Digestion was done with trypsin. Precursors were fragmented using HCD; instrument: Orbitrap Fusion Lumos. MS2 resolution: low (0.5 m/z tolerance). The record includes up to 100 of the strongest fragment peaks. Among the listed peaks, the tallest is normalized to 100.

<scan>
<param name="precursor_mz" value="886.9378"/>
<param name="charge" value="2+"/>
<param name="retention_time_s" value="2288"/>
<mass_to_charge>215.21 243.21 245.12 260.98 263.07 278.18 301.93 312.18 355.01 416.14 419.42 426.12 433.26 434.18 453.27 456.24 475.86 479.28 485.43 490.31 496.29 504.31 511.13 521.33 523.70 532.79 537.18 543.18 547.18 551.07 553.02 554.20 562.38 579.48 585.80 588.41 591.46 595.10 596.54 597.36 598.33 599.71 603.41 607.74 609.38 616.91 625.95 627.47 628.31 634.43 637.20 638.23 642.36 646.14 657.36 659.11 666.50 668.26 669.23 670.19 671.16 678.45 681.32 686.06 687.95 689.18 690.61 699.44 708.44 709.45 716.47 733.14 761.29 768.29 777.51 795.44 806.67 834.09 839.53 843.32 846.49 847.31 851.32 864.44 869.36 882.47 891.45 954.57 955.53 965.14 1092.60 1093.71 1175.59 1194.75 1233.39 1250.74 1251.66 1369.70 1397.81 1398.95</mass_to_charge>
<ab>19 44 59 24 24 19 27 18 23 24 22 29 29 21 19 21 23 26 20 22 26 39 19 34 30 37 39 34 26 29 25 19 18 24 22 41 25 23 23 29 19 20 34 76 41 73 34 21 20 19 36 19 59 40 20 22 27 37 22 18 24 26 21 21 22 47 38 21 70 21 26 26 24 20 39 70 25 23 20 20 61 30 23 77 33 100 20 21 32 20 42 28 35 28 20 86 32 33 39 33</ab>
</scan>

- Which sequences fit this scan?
  VLTHGEASSPLTGFLED, probability 99%

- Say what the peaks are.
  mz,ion
263.07,y2+
433.26,b4-H2O+
490.31,b5-H2O+
609.38,a6+
625.95,b13++
681.32,y6+
708.44,b7+
709.45,b7+ isotope
795.44,b8+
864.44,b9-H2O+
882.47,b9+
891.45,y8+
1092.60,b11+
1093.71,b11+ isotope
1250.74,b13+
1251.66,b13+ isotope
1397.81,b14+
1398.95,b14+ isotope

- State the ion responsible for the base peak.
  The ion b9+ gives the peak at m/z 882.47; it corresponds to the first 9 residues (VLTHGEASS), charge 1+.

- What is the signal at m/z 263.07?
  You are looking at y2+ at m/z 263.07, which corresponds to the last 2 residues (ED), charge 1+.

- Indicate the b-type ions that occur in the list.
  b7, b8, b9, b11, b13 and b14.